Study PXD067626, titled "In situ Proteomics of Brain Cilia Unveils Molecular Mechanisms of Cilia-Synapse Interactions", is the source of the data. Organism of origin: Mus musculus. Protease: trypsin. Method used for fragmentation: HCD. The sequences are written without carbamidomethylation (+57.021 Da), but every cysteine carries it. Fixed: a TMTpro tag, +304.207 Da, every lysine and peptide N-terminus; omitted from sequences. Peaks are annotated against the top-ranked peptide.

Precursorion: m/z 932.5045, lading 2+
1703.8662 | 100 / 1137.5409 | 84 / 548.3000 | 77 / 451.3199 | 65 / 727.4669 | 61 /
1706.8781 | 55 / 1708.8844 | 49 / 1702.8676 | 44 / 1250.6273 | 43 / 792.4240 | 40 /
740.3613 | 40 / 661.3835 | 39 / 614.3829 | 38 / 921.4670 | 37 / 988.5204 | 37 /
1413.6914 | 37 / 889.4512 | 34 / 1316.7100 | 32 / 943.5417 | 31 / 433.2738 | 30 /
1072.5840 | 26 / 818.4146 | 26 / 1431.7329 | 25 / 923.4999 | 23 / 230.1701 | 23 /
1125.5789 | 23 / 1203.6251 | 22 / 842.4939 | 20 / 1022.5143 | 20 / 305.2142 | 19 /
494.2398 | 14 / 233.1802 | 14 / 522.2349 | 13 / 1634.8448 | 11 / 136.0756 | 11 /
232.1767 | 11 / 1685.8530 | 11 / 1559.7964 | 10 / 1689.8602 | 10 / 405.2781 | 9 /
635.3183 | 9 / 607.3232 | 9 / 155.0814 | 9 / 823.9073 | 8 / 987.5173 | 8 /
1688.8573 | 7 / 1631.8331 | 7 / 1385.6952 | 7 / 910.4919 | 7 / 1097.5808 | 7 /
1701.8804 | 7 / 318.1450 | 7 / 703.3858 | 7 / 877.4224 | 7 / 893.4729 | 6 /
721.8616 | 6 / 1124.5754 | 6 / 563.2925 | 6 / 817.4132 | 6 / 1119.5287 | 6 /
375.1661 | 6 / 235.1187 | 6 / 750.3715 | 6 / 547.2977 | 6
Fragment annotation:
451.3199 y1+
614.3829 y2+
727.4669 y3+
842.4939 y4+
943.5417 y5+
1072.5840 y6+
1203.6251 y7+
1316.7100 y8+
1431.7329 y9+
433.2738 b1+
548.3000 b2+
661.3835 b3+
792.4240 b4+
921.4670 b5+
1022.5143 b6+
1137.5409 b7+
1250.6273 b8+
1413.6914 b9+
1119.5287 b7-H2O+
405.2781 a1+
893.4729 a5+
1385.6952 a9+
923.4999 precursor-H2O++
136.0756 imm(Y)
305.2142 cleaved tag
Peptide call: QDLMETDLYK
Reliability: firm
Modifications: only the fixed ones; Monoisotopic mass: 1862.9945 Da; Error: -0.0 ppm; Share of listed intensity explained: 55%; Cleavages seen: 9 of 9; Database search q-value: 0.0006; Measured neutral mass: 1862.994 Da